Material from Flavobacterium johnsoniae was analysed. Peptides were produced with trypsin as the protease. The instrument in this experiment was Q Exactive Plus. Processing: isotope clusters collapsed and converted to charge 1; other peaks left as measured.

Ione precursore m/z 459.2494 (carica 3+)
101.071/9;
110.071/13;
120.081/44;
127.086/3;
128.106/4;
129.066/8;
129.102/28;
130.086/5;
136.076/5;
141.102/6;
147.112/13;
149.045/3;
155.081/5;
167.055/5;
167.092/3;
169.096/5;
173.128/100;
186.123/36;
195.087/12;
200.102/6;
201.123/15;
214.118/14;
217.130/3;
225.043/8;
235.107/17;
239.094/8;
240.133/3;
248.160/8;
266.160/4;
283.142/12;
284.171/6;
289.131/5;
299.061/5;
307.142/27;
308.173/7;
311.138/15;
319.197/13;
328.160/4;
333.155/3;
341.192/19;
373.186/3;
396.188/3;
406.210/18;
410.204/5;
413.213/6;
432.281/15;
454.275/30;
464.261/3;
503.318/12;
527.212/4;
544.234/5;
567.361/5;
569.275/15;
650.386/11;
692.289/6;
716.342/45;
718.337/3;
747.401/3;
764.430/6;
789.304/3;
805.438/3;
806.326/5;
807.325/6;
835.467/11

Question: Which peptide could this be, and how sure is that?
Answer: NVAGAQANFALATK
Estimated probability: 0.99
Other contenders: none

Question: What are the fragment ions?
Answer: 120.081 -> imm F; 186.123 -> a2; 129.102 -> y1-H2O; 432.281 -> y4; 214.118 -> b2; 319.197 -> y3; 147.112 -> y1; 503.318 -> y5; 835.467 -> y8; 650.386 -> y6; 101.071 -> imm Q; 248.160 -> y2; 764.430 -> y7; 200.102 -> int AGA; 413.213 -> b5; 130.086 -> y1-NH3; 328.160 -> int AGAQ; 747.401 -> y7-NH3; 333.155 -> int ANF; 396.188 -> b5-NH3

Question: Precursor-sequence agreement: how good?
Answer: Referenced to the computed m/z of 459.2491, the error is +0.6 ppm.

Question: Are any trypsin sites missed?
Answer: There are none.

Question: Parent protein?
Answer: Tetratricopeptide repeat-containing protein (SAMN05444388_1117, A0A1M5T6F1), residues 102 to 115.

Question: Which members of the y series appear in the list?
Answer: y1, y2, y3, y4, y5, y6, y7 and y8.